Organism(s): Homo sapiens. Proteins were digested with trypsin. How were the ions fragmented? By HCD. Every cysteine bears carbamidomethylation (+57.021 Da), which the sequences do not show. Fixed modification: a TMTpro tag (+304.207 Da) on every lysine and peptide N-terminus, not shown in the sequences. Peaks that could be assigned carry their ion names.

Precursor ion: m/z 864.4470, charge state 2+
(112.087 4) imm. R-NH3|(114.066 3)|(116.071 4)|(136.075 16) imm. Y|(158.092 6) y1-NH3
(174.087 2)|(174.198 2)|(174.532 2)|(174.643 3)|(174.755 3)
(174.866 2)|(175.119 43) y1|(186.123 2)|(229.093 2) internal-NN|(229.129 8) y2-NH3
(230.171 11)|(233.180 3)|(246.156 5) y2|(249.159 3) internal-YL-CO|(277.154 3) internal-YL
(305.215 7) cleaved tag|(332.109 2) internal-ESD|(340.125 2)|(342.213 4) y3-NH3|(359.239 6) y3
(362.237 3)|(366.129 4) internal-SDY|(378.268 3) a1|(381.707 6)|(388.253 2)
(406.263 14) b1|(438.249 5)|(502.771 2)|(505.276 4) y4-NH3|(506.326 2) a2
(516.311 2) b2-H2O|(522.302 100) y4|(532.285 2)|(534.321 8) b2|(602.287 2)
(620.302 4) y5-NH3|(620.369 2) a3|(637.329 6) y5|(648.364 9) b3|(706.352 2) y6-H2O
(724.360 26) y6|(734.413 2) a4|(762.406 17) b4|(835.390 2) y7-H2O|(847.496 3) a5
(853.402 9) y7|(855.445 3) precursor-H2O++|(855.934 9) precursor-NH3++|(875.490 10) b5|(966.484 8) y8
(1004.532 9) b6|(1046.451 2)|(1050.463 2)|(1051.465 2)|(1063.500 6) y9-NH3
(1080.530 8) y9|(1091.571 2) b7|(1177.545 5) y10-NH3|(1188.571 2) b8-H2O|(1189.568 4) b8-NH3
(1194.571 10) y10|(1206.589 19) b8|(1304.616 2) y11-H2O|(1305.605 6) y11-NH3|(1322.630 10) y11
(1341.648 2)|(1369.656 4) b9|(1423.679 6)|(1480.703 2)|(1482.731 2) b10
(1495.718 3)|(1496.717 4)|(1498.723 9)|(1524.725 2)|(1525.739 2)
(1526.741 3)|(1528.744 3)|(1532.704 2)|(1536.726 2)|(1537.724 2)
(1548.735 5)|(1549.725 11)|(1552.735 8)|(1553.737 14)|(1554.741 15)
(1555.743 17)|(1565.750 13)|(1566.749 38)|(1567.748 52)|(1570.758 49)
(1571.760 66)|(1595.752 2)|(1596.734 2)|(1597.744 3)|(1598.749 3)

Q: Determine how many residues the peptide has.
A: 12 residues long.

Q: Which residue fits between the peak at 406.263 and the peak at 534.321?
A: The match is glutamine (Q): gap 128.058, residue mass 128.059.

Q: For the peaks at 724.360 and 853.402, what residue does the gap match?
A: Difference 129.042, in line with glutamate (E) (residue mass 129.043).

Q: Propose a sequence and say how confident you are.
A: TQNNLESDYLAR, probability 0.99

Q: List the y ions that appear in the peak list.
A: y1, y2, y3, y4, y5, y6, y7, y8, y9, y10 and y11.

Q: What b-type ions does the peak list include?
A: b1, b2, b3, b4, b5, b6, b7, b8, b9 and b10.

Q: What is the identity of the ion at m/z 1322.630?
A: The ion y11 accounts for m/z 1322.630: the last 11 residues (QNNLESDYLAR), charge 1+.

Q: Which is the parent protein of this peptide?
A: Uncharacterized protein FLJ45252 (Q6ZSR9), residues 20 to 31.